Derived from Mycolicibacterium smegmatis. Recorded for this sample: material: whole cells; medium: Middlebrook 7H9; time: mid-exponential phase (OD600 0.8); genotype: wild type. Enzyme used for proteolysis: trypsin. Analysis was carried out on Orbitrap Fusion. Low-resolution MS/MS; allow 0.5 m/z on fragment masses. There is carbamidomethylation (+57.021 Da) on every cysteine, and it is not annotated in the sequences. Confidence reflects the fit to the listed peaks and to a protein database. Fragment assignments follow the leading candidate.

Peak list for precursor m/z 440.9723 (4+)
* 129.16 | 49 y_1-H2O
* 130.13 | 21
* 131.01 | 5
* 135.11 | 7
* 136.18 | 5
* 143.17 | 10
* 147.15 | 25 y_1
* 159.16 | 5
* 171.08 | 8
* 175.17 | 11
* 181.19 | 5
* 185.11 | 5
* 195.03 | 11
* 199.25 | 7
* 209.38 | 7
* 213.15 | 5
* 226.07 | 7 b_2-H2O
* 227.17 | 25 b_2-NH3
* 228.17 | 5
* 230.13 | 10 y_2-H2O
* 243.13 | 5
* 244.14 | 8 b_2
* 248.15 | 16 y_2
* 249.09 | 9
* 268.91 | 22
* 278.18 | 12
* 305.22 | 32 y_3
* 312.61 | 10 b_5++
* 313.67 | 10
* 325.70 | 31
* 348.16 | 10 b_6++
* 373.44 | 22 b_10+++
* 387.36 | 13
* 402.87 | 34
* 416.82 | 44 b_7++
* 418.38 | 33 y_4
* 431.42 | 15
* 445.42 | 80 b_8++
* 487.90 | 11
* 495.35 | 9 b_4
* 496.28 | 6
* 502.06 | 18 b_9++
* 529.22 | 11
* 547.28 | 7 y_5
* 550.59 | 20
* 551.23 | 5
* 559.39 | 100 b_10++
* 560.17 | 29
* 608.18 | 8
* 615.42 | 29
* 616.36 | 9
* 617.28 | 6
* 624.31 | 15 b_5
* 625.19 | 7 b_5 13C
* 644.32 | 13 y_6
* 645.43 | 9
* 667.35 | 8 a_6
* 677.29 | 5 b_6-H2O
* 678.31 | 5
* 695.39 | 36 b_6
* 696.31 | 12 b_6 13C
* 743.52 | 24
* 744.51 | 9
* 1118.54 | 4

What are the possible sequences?
SRHNEAHGIDPELGTK
Match probability: 0.99

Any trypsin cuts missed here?
The number of missed sites is 1: after R2.

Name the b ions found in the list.
b2, b4, b5, b6, b7, b8, b9 and b10.